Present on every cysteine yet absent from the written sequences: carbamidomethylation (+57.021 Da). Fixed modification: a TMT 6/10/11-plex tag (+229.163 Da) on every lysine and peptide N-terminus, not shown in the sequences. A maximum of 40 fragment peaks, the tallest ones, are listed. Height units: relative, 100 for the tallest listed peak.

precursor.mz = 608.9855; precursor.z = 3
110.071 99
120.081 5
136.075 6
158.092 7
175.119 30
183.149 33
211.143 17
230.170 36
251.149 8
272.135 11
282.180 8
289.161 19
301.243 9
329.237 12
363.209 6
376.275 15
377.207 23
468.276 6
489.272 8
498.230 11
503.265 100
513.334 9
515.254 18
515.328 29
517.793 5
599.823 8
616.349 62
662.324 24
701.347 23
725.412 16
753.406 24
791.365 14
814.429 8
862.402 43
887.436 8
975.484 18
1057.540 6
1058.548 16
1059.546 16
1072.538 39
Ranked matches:
#1 GTDLHPLAEFPENR 0.99
PTMs: only the fixed ones | Backbone bonds with an ion: 10 of 13 | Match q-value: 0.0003 | Neutral mass: 1823.935 Da | Residues whose order the peaks leave open: G1-D3, P11-E12
Fragment assignments: [(175.12, "y1"), (289.16, "y2"), (515.25, "y4"), (662.32, "y5"), (791.37, "y6"), (862.40, "y7"), (975.48, "y8"), (1072.54, "y9"), (503.27, "b3"), (616.35, "b4"), (753.41, "b5"), (377.21, "b5^2+"), (517.79, "b8^2+"), (158.09, "y1-NH3"), (272.14, "y2-NH3"), (498.23, "y4-NH3"), (725.41, "a5"), (183.15, "internal-PL-CO"), (211.14, "internal-PL"), (251.15, "internal-LH"), (282.18, "internal-PLA"), (110.07, "immonium H"), (120.08, "immonium F"), (230.17, "tag ion")]

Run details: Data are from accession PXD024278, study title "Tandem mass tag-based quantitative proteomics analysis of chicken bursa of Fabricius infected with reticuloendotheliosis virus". Species sampled: Gallus gallus. Sample conditions: strain: specific-pathogen-free chicken; material: bursa of Fabricius; fraction: 5. The protein sample was treated with trypsin for digestion. The instrument in this experiment was Q Exactive Plus; ions were fragmented by HCD.